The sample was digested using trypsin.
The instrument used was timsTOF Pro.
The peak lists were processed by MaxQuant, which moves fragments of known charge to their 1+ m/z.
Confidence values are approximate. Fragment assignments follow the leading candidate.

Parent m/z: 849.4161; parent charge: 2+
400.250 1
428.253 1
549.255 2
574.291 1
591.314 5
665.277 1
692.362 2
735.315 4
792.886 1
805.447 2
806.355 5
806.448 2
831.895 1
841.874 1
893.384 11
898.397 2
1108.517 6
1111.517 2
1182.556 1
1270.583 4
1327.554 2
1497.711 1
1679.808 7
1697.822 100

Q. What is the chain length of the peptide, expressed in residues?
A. The peptide has 15 residues.

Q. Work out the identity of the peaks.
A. y5 (549.255), y7 (735.315), y8 (806.355), y9 (893.384), y11 (1270.583), y13 (1497.711), y14²⁺ (792.886), b4 (428.253), b5 (591.314), b6 (805.447), b5-NH3 (574.291), prec (1697.822)

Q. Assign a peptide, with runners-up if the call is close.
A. LSNLYK(hib)SAADDSEAK, strong

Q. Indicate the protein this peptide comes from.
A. Nucleoprotein TPR (Tpr, F6ZDS4), residues 359 to 373.

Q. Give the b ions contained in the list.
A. b4, b5 and b6.

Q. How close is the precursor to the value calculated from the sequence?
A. The error is +1.2 ppm relative to the theoretical m/z of 849.4151.